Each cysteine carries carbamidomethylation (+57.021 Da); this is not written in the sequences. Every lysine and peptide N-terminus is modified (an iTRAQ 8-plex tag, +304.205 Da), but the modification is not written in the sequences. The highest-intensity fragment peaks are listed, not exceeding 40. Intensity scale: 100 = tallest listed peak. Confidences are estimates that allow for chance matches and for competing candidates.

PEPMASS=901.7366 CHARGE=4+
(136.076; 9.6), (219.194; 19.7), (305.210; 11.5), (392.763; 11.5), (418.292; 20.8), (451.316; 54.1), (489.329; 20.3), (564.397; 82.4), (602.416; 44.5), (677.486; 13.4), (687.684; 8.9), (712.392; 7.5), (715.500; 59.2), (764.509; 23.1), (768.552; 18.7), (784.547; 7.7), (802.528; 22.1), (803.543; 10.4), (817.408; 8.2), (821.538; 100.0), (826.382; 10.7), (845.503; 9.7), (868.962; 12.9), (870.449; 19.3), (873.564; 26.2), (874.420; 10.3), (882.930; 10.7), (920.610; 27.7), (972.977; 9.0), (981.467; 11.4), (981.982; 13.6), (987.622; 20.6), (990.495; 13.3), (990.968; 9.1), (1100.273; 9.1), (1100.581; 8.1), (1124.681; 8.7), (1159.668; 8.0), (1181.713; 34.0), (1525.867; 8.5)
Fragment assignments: whole tag at 305.210; b(1) at 418.292; y(1) at 451.316; b(2) at 489.329; y(2) at 564.397; b(3) at 602.416; y(3) at 677.486; b(4) at 715.500; y(4) at 764.509; b(5) at 802.528; y(5)-H2O at 803.543; y(5) at 821.538; b(6) at 873.564; y(6) at 920.610; b(7) at 987.622; y(8) at 1124.681; b(9) at 1159.668; y(9) at 1181.713; y(13) at 1525.867
Assignment: LAILSANGDM[+15.9949]DDDLQSVSSGIGGFVGSLLK
Chance of being right: 99%
Modified residues: oxidation on M10
Elemental formula: C142[13C]14H259N39[15N]2O53S
Precursor mass error: +5.8 ppm
Explained intensity: 71%
Bond coverage: 17 of 29
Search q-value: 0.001
From protein: Uncharacterized protein (PHATRDRAFT_47134, B7G2L2)
Protein positions: 322-351
Observed mass: 3602.917 Da
Residues whose order the peaks leave open: G8-D9, M10-V17, S18-I21, G23-F24

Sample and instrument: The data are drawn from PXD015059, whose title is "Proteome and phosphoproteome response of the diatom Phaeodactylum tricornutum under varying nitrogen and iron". The sample analysed here came from Phaeodactylum tricornutum. Sample conditions: material: cells. Peptides were generated by digestion with trypsin. Mass spectrometer used: LTQ Orbitrap Velos.